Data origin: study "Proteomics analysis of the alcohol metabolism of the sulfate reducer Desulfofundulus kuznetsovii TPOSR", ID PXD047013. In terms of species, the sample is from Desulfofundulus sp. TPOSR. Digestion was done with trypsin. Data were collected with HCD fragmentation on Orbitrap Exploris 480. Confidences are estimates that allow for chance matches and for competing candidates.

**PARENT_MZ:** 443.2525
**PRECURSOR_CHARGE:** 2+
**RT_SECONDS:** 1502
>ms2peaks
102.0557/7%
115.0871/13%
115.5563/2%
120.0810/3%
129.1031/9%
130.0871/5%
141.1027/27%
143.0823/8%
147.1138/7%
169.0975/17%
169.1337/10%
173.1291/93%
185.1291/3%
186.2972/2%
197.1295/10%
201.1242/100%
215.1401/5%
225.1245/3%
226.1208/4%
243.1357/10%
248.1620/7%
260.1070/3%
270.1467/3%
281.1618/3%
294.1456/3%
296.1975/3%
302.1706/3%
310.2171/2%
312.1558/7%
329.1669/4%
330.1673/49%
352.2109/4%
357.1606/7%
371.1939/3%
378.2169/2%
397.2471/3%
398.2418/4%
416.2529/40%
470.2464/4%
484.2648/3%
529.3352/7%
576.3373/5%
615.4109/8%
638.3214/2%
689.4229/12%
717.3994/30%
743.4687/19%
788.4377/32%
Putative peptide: PAGMLPATK (prob. 90%)
PTMs: none
Calculated monoisotopic mass: 884.4790 Da
Mass error: +12.9 ppm
Bonds covered: 7 of 8
Precursor neutral mass: 884.490 Da
Specificity: one end was not made by the enzyme
Order not shown by the fragments: P6-A7
Ions assigned: 147.1138 y_1 +K | 248.1620 y_2 +T | 416.2529 y_4 +PA | 529.3352 y_5 +L | 717.3994 y_7 +GM | 788.4377 y_8 +A | 169.0975 b_2 +PA | 226.1208 b_3 +G | 357.1606 b_4 +M | 470.2464 b_5 +L | 129.1031 y_1-H2O | 130.0871 y_1-NH3 | 302.1706 y_3-NH3 | 398.2418 y_4-H2O | 141.1027 a_2 | 329.1669 a_4 | 260.1070 internal-AGM | 270.1467 internal-PAT